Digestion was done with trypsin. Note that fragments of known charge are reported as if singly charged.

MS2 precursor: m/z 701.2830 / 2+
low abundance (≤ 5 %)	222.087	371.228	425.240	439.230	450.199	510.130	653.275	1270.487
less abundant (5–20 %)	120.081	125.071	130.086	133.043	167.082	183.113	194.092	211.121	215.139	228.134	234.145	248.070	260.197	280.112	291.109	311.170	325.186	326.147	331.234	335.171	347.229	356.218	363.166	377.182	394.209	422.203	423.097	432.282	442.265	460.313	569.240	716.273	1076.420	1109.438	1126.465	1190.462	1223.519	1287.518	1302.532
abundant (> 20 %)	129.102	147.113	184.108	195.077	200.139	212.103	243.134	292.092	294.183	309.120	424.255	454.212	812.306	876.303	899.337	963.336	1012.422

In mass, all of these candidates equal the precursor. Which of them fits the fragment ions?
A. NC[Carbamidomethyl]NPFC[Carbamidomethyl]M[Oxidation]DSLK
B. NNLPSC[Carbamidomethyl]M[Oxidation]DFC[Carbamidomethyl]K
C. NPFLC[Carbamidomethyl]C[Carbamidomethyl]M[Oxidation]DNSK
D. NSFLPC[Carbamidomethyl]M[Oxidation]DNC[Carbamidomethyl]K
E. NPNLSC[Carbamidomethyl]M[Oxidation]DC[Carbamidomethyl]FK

Answer: E, NPNLSC[Carbamidomethyl]M[Oxidation]DC[Carbamidomethyl]FK.

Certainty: 0.99
Peak labels: 147.113 y1, 294.183 y2, 454.212 y3, 569.240 y4, 716.273 y5, 876.303 y6, 963.336 y7, 1076.420 y8, 1190.462 y9, 1287.518 y10, 212.103 b2, 326.147 b3, 439.230 b4, 129.102 y1-H2O, 130.086 y1-NH3, 812.306 y6-CH4SO, 899.337 y7-CH4SO, 1012.422 y8-CH4SO, 1126.465 y9-CH4SO, 1223.519 y10-CH4SO, 1270.487 y10-NH3, 194.092 b2-H2O, 195.077 b2-NH3, 309.120 b3-NH3, 422.203 b4-NH3, 184.108 a2, 200.139 internal NL-CO, 228.134 internal NL, 248.070 internal SC[Carbamidomethyl], 325.186 internal PNL, 423.097 internal C[Carbamidomethyl]M[Oxidation]D, 510.130 internal SC[Carbamidomethyl]M[Oxidation]D, 120.081 F immonium, 133.043 C(cam) immonium